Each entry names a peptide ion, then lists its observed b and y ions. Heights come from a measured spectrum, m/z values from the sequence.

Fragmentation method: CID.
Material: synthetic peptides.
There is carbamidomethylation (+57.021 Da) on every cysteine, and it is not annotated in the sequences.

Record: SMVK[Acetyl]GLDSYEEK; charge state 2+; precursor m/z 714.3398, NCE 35
219.080   50 (b2)
276.155   50 (y2)
318.148   100 (b3)
387.197   40 (b7²⁺)
405.198   50 (y3)
430.713   10 (b8²⁺)
442.206   20 (y7²⁺)
470.717   40 (y8²⁺)
488.254   310 (b4)
545.275   80 (b5)
555.769   160 (y9²⁺)
568.261   90 (y4)
576.766   50 (b10²⁺)
605.304   640 (y10²⁺)
641.287   60 (b11²⁺)
655.293   170 (y5)
658.359   230 (b6)
670.824   100 (y11²⁺)
770.320   360 (y6)
773.386   100 (b7)
860.418   40 (b8)
883.404   190 (y7)
940.426   1000 (y8)
1023.482   50 (b9)
1110.531   390 (y9)
1152.524   120 (b10)
1209.600   140 (y10)
1281.567   120 (b11)

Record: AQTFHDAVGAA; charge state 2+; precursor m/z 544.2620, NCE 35
161.092   10 (y2)
200.103   40 (b2)
218.114   100 (y3)
301.151   10 (b3)
317.182   50 (y4)
388.219   20 (y5)
435.709   60 (b8²⁺)
444.714   70 (y9²⁺)
448.219   30 (b4)
464.220   160 (b9²⁺)
499.738   1000 (b10²⁺)
503.246   30 (y6)
508.743   50 (y10²⁺)
585.278   20 (b5)
640.305   20 (y7)
700.305   30 (b6)
771.342   80 (b7)
787.373   20 (y8)
870.410   470 (b8)
888.421   100 (y9)
927.432   120 (b9)
998.469   20 (b10)

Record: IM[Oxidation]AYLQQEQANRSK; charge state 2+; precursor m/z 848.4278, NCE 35
261.127   167 (b2)
332.164   500 (b3)
390.246   500 (y3)
495.227   667 (b4)
504.289   333 (y4)
544.776   167 (y9²⁺)
575.326   667 (y5)
682.849   833 (y11²⁺)
703.385   1000 (y6)
718.368   667 (y12²⁺)
736.370   167 (b6)
775.375   167 (b13²⁺)
791.886   500 (y13²⁺)
832.427   500 (y7)
960.486   667 (y8)
993.471   167 (b8)
1088.544   500 (y9)
1201.628   667 (y10)
1364.692   167 (y11)
1435.729   167 (y12)

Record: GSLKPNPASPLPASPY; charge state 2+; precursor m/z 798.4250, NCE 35
279.134   320 (y2)
366.166   150 (y3)
386.240   30 (b4)
437.203   10 (y4)
531.801   20 (b11²⁺)
534.256   550 (y5)
580.327   40 (b12²⁺)
597.336   140 (b6)
615.846   40 (b13²⁺)
647.340   30 (y6)
659.362   140 (b14²⁺)
669.856   60 (y13²⁺)
694.388   50 (b7)
707.888   70 (b15²⁺)
726.398   80 (y14²⁺)
744.393   390 (y7)
765.425   270 (b8)
769.914   20 (y15²⁺)
831.425   200 (y8)
852.457   440 (b9)
902.462   10 (y9)
949.510   20 (b10)
999.515   160 (y10)
1062.594   1000 (b11)
1113.557   10 (y11)
1159.647   10 (b12)
1210.610   400 (y12)
1230.684   250 (b13)
1317.716   690 (b14)
1338.705   10 (y13)

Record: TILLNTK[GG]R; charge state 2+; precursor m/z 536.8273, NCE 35
175.119   40 (y1)
215.139   380 (b2)
328.223   400 (b3)
373.219   30 (y5²⁺)
417.257   90 (y2)
429.761   1000 (y6²⁺)
441.307   140 (b4)
449.771   10 (b7²⁺)
486.303   40 (y7²⁺)
518.305   290 (y3)
555.350   30 (b5)
632.347   800 (y4)
656.398   20 (b6)
745.432   630 (y5)
858.516   810 (y6)
898.536   60 (b7)

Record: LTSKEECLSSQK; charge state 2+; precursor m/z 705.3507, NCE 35
215.139   10 (b2)
275.171   50 (y2)
302.171   10 (b3)
344.679   40 (b6²⁺)
362.203   130 (y3)
424.695   60 (b7²⁺)
426.200   20 (y7²⁺)
430.266   70 (b4)
449.235   220 (y4)
481.237   40 (b8²⁺)
490.721   30 (y8²⁺)
524.753   30 (b9²⁺)
554.769   340 (y9²⁺)
559.309   230 (b5)
562.320   200 (y5)
568.269   120 (b10²⁺)
598.285   890 (y10²⁺)
632.298   80 (b11²⁺)
648.809   530 (y11²⁺)
688.351   1000 (b6)
722.350   270 (y6)
848.382   100 (b7)
851.393   310 (y7)
961.466   100 (b8)
980.435   600 (y8)
1048.498   100 (b9)
1108.530   90 (y9)
1135.530   60 (b10)
1195.562   130 (y10)
1263.589   70 (b11)

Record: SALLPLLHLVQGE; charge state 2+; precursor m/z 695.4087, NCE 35
205.082   20 (y2)
272.160   200 (b3)
333.140   160 (y3)
385.245   220 (b4)
432.209   20 (y4)
482.297   10 (b5)
503.290   90 (y9²⁺)
529.342   70 (b10²⁺)
545.293   20 (y5)
559.832   120 (y10²⁺)
593.371   560 (b11²⁺)
595.381   40 (b6)
616.374   70 (y11²⁺)
621.882   230 (b12²⁺)
651.893   40 (y12²⁺)
682.352   60 (y6)
708.465   30 (b7)
795.436   40 (y7)
845.524   30 (b8)
908.520   20 (y8)
958.608   70 (b9)
1005.573   1000 (y9)
1057.677   690 (b10)
1118.657   60 (y10)
1185.735   170 (b11)
1231.741   10 (y11)

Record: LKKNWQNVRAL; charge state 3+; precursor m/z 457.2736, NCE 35
203.139   10 (y2)
242.186   60 (b2)
242.666   20 (b4²⁺)
335.705   30 (b5²⁺)
350.709   20 (y6²⁺)
359.240   130 (y3)
370.281   20 (b3)
399.735   80 (b6²⁺)
443.748   20 (y7²⁺)
484.324   20 (b4)
500.770   20 (y8²⁺)
564.817   1000 (y9²⁺)
572.352   500 (y5)
584.341   20 (b9²⁺)
619.859   30 (b10²⁺)
628.865   540 (y10²⁺)
670.404   10 (b5)
700.410   60 (y6)
798.462   10 (b6)
886.489   20 (y7)
1000.532   60 (y8)